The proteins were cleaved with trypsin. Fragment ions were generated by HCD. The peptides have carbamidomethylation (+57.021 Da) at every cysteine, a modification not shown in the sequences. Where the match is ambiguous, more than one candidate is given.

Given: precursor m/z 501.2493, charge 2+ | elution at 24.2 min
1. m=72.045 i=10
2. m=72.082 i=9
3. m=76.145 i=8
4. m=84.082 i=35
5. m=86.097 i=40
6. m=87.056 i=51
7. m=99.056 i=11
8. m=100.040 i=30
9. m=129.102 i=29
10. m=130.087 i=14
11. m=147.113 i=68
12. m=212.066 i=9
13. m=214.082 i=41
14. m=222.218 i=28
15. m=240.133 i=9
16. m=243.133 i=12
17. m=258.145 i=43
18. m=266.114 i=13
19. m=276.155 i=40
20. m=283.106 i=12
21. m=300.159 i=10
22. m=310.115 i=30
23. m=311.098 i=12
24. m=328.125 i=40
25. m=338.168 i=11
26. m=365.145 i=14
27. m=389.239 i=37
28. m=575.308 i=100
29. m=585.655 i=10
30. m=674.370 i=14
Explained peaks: y1 (147.113) | y2 (276.155) | y3 (389.239) | y5 (575.308) | y6 (674.370) | b1 (100.040) | b2 (214.082) | b3 (328.125) | y1-H2O (129.102) | y1-NH3 (130.087) | y2-H2O (258.145) | b3-H2O (310.115) | b3-NH3 (311.098) | a1 (72.045) | internal EL (243.133) | imm. V (72.082) | imm. K-NH3 (84.082) | imm. L/I (86.097) | imm. N (87.056)
Candidate sequences:
- [+27.9949]-ANNVGELEK (fairly high, 90%)
Elemental formula: C41H68N12O17
Calculated mass: 1000.4825 Da
Error: +1.5 ppm
Explained intensity: 83%
Bonds covered: 7 of 8
Neutral mass: 1000.484 Da